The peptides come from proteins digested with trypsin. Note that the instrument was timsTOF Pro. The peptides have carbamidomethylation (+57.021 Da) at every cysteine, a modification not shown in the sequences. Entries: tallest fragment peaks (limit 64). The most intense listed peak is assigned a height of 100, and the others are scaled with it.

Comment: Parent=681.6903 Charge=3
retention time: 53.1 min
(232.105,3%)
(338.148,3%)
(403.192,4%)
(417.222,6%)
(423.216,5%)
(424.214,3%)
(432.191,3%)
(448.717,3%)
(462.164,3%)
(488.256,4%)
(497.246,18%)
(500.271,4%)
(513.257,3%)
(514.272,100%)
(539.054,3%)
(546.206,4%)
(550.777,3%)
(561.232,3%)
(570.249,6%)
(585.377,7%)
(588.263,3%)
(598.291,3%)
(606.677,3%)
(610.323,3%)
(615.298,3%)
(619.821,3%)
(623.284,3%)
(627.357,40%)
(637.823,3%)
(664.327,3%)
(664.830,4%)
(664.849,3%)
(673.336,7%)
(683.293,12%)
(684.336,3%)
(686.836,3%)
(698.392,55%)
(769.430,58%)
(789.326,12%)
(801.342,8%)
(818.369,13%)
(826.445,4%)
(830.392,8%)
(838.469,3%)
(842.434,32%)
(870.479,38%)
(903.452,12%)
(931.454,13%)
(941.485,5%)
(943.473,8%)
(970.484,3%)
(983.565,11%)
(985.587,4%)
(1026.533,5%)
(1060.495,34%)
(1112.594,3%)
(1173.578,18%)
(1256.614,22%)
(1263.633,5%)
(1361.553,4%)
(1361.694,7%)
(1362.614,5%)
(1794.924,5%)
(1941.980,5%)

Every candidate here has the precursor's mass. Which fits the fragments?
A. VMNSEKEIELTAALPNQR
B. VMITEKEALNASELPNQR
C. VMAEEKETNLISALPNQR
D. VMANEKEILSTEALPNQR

Final answer: A, VMNSEKEIELTAALPNQR.

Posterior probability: 0.99
Ion assignments: y3 = 417.22; b4 = 432.19; int(MNSE) = 462.16; y4-NH3 = 497.25; int(EKEI) = 500.27; y4 = 514.27; b5 = 561.23; y5 = 627.36; b11++ = 637.82; b12-H2O++ = 664.33; b12-H2O++ iso1 = 664.83; b12++ = 673.34; y6 = 698.39; y7 = 769.43; b7-NH3 = 801.34; b7 = 818.37; y8 = 870.48; a8 = 903.45; b8 = 931.45; y9 = 983.57; b9 = 1060.50; y10 = 1112.59; b10 = 1173.58; b11-H2O = 1256.61; y16-H2O = 1794.92